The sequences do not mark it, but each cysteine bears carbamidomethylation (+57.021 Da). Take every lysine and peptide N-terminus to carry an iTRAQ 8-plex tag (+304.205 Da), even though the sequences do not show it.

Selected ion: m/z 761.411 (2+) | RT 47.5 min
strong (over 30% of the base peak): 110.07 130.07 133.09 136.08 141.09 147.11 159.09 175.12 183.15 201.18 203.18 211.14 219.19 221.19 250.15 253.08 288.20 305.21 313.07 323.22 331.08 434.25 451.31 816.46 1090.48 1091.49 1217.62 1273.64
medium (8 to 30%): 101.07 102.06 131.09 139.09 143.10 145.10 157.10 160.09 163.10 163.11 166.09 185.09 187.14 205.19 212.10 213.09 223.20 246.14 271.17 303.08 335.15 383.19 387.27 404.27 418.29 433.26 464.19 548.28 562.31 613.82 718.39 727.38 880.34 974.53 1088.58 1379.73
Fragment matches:
- 175.12: y1 +R
- 288.20: y2 +I
- 548.28: y4 +ME
- 718.39: y6 +GL
- 1088.58: y9 +QLE
- 434.25: b1 +E
- 562.31: b2 +Q
- 974.53: b6
- 271.17: y2-NH3
- 1217.62: b8-NH3
- 101.07: immonium Q
- 102.06: immonium E
Rank 1: EQLEGLMEIR [firm, 99%]
Modifications: only the fixed ones
Formula: C58[13C]7H112N17[15N]O21S
Share of listed intensity explained: 19%
Cleavages seen: 6 of 9
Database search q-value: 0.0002
Residues whose order the peaks leave open: L3-E4, G5-L6, M7-E8

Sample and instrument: Biological source: Penaeus vannamei. Conditions of this sample: material: hepatopancreas; treatment: white spot syndrome virus infection; time: 12 h post infection. Digestion: trypsin. Recorded on Q Exactive HF.